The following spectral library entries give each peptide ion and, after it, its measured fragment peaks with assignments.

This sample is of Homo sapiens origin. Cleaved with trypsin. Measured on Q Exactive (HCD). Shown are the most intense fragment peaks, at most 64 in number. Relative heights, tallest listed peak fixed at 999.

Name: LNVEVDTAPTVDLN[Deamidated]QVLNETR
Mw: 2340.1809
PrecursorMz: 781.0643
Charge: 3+
peak_list:
- {mz: 974.487, intensity: 999, label: "y8"}
- {mz: 413.202, intensity: 663, label: "internal PTVD"}
- {mz: 731.403, intensity: 622, label: "y6"}
- {mz: 632.334, intensity: 607, label: "y5"}
- {mz: 228.134, intensity: 569, label: "b2"}
- {mz: 842.421, intensity: 411, label: "b8"}
- {mz: 732.397, intensity: 379}
- {mz: 1202.599, intensity: 357, label: "y10"}
- {mz: 633.326, intensity: 341}
- {mz: 276.166, intensity: 310, label: "y2"}
- {mz: 859.460, intensity: 288, label: "y7"}
- {mz: 519.251, intensity: 284, label: "y4"}
- {mz: 244.092, intensity: 239, label: "internal N[Deamidated]Q"}
- {mz: 520.236, intensity: 231}
- {mz: 456.244, intensity: 228, label: "b4"}
- {mz: 1088.564, intensity: 225, label: "y9 13C"}
- {mz: 1087.570, intensity: 220, label: "y9"}
- {mz: 405.208, intensity: 207, label: "y3"}
- {mz: 327.201, intensity: 188, label: "b3"}
- {mz: 750.884, intensity: 187, label: "y13²⁺ 13C"}
- {mz: 824.413, intensity: 185, label: "b8-H2O"}
- {mz: 825.402, intensity: 181, label: "b8-NH3"}
- {mz: 343.160, intensity: 177, label: "internal NVE"}
- {mz: 229.117, intensity: 160, label: "internal VE"}
- {mz: 201.123, intensity: 157, label: "internal TV"}
- {mz: 199.107, intensity: 156, label: "internal PT"}
- {mz: 750.385, intensity: 153, label: "y13²⁺"}
- {mz: 181.096, intensity: 142, label: "internal PT-H2O"}
- {mz: 555.310, intensity: 115, label: "b5"}
- {mz: 175.119, intensity: 112, label: "y1"}
- {mz: 957.469, intensity: 110, label: "y8-NH3"}
- {mz: 183.112, intensity: 107, label: "internal TV-H2O"}
- {mz: 807.384, intensity: 105}
- {mz: 171.112, intensity: 104, label: "internal PT-CO"}
- {mz: 1499.759, intensity: 103, label: "y13"}
- {mz: 771.392, intensity: 97, label: "b7"}
- {mz: 211.107, intensity: 90, label: "b2-NH3"}
- {mz: 769.376, intensity: 88}
- {mz: 357.176, intensity: 81, label: "internal LN[Deamidated]Q"}
- {mz: 544.287, intensity: 80, label: "y9²⁺"}
- {mz: 442.229, intensity: 79, label: "internal NVEV"}
- {mz: 526.290, intensity: 78}
- {mz: 280.163, intensity: 78}
- {mz: 484.240, intensity: 76}
- {mz: 1301.662, intensity: 74, label: "y11"}
- {mz: 615.304, intensity: 73, label: "y5-NH3"}
- {mz: 641.315, intensity: 72, label: "internal PTVDLN[Deamidated]"}
- {mz: 439.217, intensity: 71, label: "b4-NH3"}
- {mz: 729.340, intensity: 69}
- {mz: 597.287, intensity: 68}
- {mz: 1022.508, intensity: 68, label: "b10-H2O"}
- {mz: 958.456, intensity: 65}
- {mz: 411.221, intensity: 65}
- {mz: 498.219, intensity: 64}
- {mz: 670.342, intensity: 64, label: "b6"}
- {mz: 861.448, intensity: 64}
- {mz: 1185.571, intensity: 64, label: "y10-NH3"}
- {mz: 1254.625, intensity: 63, label: "b12"}
- {mz: 516.229, intensity: 62}
- {mz: 712.319, intensity: 61}
- {mz: 298.139, intensity: 59}
- {mz: 216.097, intensity: 59, label: "internal N[Deamidated]Q-CO"}
- {mz: 743.354, intensity: 58}
- {mz: 282.181, intensity: 58}
ID confidence: high

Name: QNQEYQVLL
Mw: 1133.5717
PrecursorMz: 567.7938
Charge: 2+
peak_list:
- {mz: 86.097, intensity: 999, label: "L/I immonium"}
- {mz: 136.075, intensity: 164, label: "Y immonium"}
- {mz: 245.186, intensity: 139, label: "y2"}
- {mz: 199.180, intensity: 131}
- {mz: 84.045, intensity: 126, label: "E-H2O immonium"}
- {mz: 101.071, intensity: 126, label: "a1"}
- {mz: 907.438, intensity: 94}
- {mz: 791.324, intensity: 92, label: "b6"}
- {mz: 120.081, intensity: 89}
- {mz: 500.209, intensity: 87, label: "b4"}
- {mz: 175.119, intensity: 80}
- {mz: 102.055, intensity: 74, label: "E immonium"}
- {mz: 663.271, intensity: 71, label: "b5"}
- {mz: 483.183, intensity: 68, label: "b4-NH3"}
- {mz: 145.097, intensity: 65}
- {mz: 173.092, intensity: 58}
- {mz: 187.107, intensity: 58}
- {mz: 129.102, intensity: 56}
- {mz: 132.102, intensity: 53, label: "y1"}
- {mz: 274.187, intensity: 47}
- {mz: 84.081, intensity: 46}
- {mz: 201.123, intensity: 44}
- {mz: 403.163, intensity: 43, label: "internal QEY-H2O"}
- {mz: 873.380, intensity: 42, label: "b7-NH3"}
- {mz: 773.318, intensity: 42, label: "b6-H2O"}
- {mz: 292.129, intensity: 40, label: "internal YQ"}
- {mz: 615.382, intensity: 40}
- {mz: 147.112, intensity: 39}
- {mz: 354.137, intensity: 39, label: "b3-NH3"}
- {mz: 130.086, intensity: 39}
- {mz: 680.296, intensity: 39}
- {mz: 774.307, intensity: 37, label: "b6-NH3"}
- {mz: 185.164, intensity: 36, label: "internal VL-CO"}
- {mz: 127.087, intensity: 36}
- {mz: 227.174, intensity: 35, label: "y2-H2O"}
- {mz: 155.081, intensity: 34}
- {mz: 100.076, intensity: 34}
- {mz: 187.144, intensity: 34}
- {mz: 229.155, intensity: 34}
- {mz: 906.444, intensity: 32}
- {mz: 129.066, intensity: 32}
- {mz: 396.170, intensity: 31}
- {mz: 288.204, intensity: 31}
- {mz: 646.251, intensity: 31, label: "b5-NH3"}
- {mz: 1020.513, intensity: 30}
- {mz: 421.170, intensity: 29, label: "internal QEY"}
- {mz: 890.397, intensity: 28, label: "b7"}
- {mz: 115.087, intensity: 27}
- {mz: 245.076, intensity: 27}
- {mz: 243.109, intensity: 26, label: "b2"}
- {mz: 213.160, intensity: 25, label: "internal VL"}
- {mz: 482.198, intensity: 25, label: "b4-H2O"}
- {mz: 872.380, intensity: 24, label: "b7-H2O"}
- {mz: 201.087, intensity: 23}
- {mz: 265.118, intensity: 23}
- {mz: 549.284, intensity: 22}
- {mz: 371.168, intensity: 21, label: "b3"}
- {mz: 949.484, intensity: 20}
- {mz: 792.419, intensity: 19}
- {mz: 714.446, intensity: 19}
- {mz: 104.053, intensity: 19}
- {mz: 522.302, intensity: 19}
- {mz: 217.082, intensity: 18}
- {mz: 181.096, intensity: 18}
ID confidence: high

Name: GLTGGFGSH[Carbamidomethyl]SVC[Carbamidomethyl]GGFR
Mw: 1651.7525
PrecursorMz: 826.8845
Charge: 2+
peak_list:
- {mz: 741.829, intensity: 999, label: "y14²⁺"}
- {mz: 782.360, intensity: 821, label: "y7"}
- {mz: 1120.492, intensity: 655, label: "y10"}
- {mz: 691.305, intensity: 573, label: "y13²⁺"}
- {mz: 818.380, intensity: 537, label: "parent-H2O²⁺ 13C"}
- {mz: 143.118, intensity: 481, label: "a2"}
- {mz: 596.260, intensity: 474, label: "y5"}
- {mz: 976.439, intensity: 463, label: "y8"}
- {mz: 817.877, intensity: 431, label: "parent-H2O²⁺"}
- {mz: 175.119, intensity: 343, label: "y1"}
- {mz: 695.327, intensity: 331, label: "y6"}
- {mz: 436.228, intensity: 320, label: "y4"}
- {mz: 662.794, intensity: 315, label: "y12²⁺"}
- {mz: 1381.599, intensity: 304, label: "y13"}
- {mz: 1063.478, intensity: 296, label: "y9"}
- {mz: 171.113, intensity: 285, label: "b2"}
- {mz: 634.284, intensity: 281, label: "y11²⁺"}
- {mz: 560.750, intensity: 270, label: "y10²⁺"}
- {mz: 488.724, intensity: 250, label: "y8²⁺"}
- {mz: 809.370, intensity: 242}
- {mz: 1062.521, intensity: 201}
- {mz: 732.825, intensity: 196, label: "y14-H2O²⁺"}
- {mz: 871.405, intensity: 174, label: "b9"}
- {mz: 1267.566, intensity: 162, label: "y11"}
- {mz: 604.304, intensity: 161}
- {mz: 958.433, intensity: 159, label: "b10"}
- {mz: 120.081, intensity: 155, label: "F immonium"}
- {mz: 1324.586, intensity: 151, label: "y12"}
- {mz: 808.869, intensity: 142}
- {mz: 173.128, intensity: 138}
- {mz: 1061.516, intensity: 133}
- {mz: 201.123, intensity: 132}
- {mz: 1483.656, intensity: 131}
- {mz: 167.092, intensity: 130}
- {mz: 1482.639, intensity: 118, label: "y14"}
- {mz: 843.407, intensity: 115, label: "a9"}
- {mz: 532.241, intensity: 114, label: "y9²⁺"}
- {mz: 819.396, intensity: 106}
- {mz: 272.159, intensity: 105, label: "b3"}
- {mz: 306.093, intensity: 102}
- {mz: 505.279, intensity: 101}
- {mz: 155.081, intensity: 92}
- {mz: 853.394, intensity: 88, label: "b9-H2O"}
- {mz: 1057.497, intensity: 88, label: "b11"}
- {mz: 515.260, intensity: 87, label: "b6-H2O"}
- {mz: 703.376, intensity: 87}
- {mz: 798.369, intensity: 85, label: "y15²⁺"}
- {mz: 187.089, intensity: 83}
- {mz: 682.802, intensity: 83, label: "y13-H2O²⁺ 13C"}
- {mz: 1039.492, intensity: 81, label: "b11-H2O"}
- {mz: 379.208, intensity: 80, label: "y3"}
- {mz: 127.086, intensity: 77}
- {mz: 801.047, intensity: 77}
- {mz: 147.112, intensity: 77}
- {mz: 682.300, intensity: 77, label: "y13-H2O²⁺"}
- {mz: 173.091, intensity: 75}
- {mz: 1217.536, intensity: 75, label: "b12"}
- {mz: 1218.583, intensity: 74}
- {mz: 704.371, intensity: 71}
- {mz: 358.207, intensity: 70}
- {mz: 431.228, intensity: 70}
- {mz: 1347.640, intensity: 69}
- {mz: 129.101, intensity: 69}
- {mz: 216.097, intensity: 68, label: "internal TGG"}
ID confidence: fairly high